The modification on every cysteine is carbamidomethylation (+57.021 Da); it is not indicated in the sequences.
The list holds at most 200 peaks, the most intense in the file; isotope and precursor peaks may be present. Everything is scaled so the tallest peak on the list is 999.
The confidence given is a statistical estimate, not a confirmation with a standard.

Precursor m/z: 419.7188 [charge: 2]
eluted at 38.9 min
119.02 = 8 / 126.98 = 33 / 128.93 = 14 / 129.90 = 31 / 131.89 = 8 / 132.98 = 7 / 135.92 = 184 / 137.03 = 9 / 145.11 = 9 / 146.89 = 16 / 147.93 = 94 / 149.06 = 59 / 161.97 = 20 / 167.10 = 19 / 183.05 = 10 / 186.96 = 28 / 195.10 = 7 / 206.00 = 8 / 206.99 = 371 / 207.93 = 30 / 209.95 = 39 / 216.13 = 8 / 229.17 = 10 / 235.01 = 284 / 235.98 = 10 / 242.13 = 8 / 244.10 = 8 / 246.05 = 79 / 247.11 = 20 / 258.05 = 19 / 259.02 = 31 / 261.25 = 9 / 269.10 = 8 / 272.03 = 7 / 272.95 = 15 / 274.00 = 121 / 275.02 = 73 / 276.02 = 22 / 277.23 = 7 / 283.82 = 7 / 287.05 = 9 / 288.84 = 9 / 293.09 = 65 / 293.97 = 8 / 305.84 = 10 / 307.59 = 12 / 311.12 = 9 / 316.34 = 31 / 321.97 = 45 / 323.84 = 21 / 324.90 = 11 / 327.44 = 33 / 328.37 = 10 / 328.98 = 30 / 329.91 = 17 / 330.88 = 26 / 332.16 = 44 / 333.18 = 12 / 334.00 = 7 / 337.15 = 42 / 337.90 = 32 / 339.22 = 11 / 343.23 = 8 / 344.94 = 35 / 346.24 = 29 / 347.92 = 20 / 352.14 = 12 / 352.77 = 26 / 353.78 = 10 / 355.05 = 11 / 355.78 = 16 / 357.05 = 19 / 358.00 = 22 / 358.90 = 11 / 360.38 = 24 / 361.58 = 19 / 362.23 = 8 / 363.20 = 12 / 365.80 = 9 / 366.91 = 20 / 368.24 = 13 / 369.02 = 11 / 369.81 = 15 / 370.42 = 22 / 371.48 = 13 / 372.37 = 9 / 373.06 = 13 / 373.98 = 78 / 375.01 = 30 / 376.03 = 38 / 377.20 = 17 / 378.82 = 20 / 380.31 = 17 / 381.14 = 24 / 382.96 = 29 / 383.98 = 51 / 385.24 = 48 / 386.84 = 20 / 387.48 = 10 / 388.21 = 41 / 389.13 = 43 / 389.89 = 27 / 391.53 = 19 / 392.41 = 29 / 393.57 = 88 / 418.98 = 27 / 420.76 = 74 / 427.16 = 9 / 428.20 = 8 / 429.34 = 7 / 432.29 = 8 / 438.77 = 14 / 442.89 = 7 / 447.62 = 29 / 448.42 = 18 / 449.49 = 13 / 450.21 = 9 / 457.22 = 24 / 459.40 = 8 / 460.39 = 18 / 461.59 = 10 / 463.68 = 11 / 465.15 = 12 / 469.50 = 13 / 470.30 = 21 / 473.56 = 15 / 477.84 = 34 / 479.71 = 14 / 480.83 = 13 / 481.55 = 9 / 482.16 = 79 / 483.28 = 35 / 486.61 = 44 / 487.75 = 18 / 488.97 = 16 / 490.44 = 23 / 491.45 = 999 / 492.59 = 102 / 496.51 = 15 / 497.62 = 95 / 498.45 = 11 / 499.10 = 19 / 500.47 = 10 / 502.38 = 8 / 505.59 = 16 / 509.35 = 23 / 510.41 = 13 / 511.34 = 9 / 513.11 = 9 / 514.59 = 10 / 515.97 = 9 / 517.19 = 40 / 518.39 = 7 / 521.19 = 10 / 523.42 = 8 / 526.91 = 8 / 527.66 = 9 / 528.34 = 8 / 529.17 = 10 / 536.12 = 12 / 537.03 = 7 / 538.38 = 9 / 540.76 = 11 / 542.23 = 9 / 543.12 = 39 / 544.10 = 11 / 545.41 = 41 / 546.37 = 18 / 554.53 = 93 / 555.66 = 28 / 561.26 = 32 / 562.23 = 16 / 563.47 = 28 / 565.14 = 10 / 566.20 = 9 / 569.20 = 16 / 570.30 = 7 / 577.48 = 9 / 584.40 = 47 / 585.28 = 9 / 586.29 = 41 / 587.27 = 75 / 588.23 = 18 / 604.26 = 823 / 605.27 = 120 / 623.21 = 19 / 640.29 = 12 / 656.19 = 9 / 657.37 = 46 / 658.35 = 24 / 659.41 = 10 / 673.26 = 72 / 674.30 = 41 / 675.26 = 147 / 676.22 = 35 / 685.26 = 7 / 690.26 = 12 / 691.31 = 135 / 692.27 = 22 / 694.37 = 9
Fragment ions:
ion	m/z
y1	147.93
y3	389.13
y4	517.19
y5	604.26
y6	675.26
b2	235.01
b3	321.97
b6	691.31
y5-NH3	587.27
b6-H2O	673.26
a2	206.99
y4+i	518.39
y5-NH3+i	588.23
y5+i	605.27
y6+i	676.22
b6+i	692.27
Best candidate: YASKLQE, 0.99
Modified residues: none | Formula: C37H59N9O13 | Precursor error: -0.2 ppm | Explained intensity: 31% | Bonds covered: 5 of 6 | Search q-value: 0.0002 | Species: Schizosaccharomyces pombe | Neutral mass: 837.423 Da | Residues whose order the peaks leave open: L5-Q6

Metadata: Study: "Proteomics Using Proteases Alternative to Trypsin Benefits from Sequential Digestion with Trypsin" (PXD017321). Biological source: Schizosaccharomyces pombe OY26. Sample details: strain: oy26; material: whole cell lysate; extract: in-gel digest with GluC. Protease for the digest: Glu-C. Instrument: LTQ Orbitrap Elite; fragmentation: CID. Fragment tolerance: 0.5 m/z.